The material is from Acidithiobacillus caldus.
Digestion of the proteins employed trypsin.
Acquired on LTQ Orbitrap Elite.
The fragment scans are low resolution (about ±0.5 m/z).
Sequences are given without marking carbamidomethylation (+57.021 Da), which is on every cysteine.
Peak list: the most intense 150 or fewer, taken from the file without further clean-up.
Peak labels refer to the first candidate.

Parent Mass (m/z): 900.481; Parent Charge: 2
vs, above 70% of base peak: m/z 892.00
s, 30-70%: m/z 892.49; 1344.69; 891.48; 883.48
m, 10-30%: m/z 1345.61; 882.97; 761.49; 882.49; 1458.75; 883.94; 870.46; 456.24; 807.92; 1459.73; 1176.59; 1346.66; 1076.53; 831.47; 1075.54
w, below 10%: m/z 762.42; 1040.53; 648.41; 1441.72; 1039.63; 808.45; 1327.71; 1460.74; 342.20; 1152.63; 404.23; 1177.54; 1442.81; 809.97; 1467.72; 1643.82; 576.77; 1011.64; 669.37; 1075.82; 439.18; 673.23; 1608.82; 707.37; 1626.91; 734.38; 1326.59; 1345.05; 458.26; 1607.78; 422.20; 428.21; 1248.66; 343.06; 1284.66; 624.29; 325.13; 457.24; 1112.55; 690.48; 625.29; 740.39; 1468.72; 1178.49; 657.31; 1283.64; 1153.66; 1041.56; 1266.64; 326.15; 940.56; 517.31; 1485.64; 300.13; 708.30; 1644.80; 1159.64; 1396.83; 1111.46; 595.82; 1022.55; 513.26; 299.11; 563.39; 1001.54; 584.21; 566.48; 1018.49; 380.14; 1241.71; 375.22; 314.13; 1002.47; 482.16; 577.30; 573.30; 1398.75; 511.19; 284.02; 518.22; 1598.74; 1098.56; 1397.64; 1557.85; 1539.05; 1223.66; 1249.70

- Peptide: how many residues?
  Residue count: 17.

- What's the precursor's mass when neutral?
  First m/z − 1.00728, then × 2: 1798.947 Da.

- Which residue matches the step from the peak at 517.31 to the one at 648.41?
  Gap: 131.10 | Match: methionine (M) | Residue mass: 131.04

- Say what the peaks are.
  {"404.23": "y4", "517.31": "y5 +I", "648.41": "y6 +M", "761.49": "y7 +I", "1075.54": "y10 +GQE", "1176.59": "y11 +T", "1344.69": "y13 +PA", "1458.75": "y14 +N", "807.92": "y15++ +R", "342.20": "b3 +KGR", "456.24": "b4 +N", "1039.63": "b10", "1152.63": "b11 +I", "1283.64": "b12 +M", "1467.72": "b14 +IA", "1159.64": "y11-NH3", "1327.71": "y13-NH3", "1441.72": "y14-NH3", "325.13": "b3-NH3", "439.18": "b4-NH3", "707.37": "b7-H2O", "1266.64": "b12-NH3", "1607.78": "b16-H2O", "1608.82": "b16-NH3", "428.21": "a4", "882.49": "a9", "891.48": "parent-H2O++", "457.24": "b4 isotope", "762.42": "y7 isotope", "1153.66": "b11 isotope", "1177.54": "y11 isotope", "1442.81": "y14-NH3 isotope", "1459.73": "y14 isotope", "1468.72": "b14 isotope"}

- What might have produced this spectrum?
  KGRNPATGQEIMIAASR [near certain]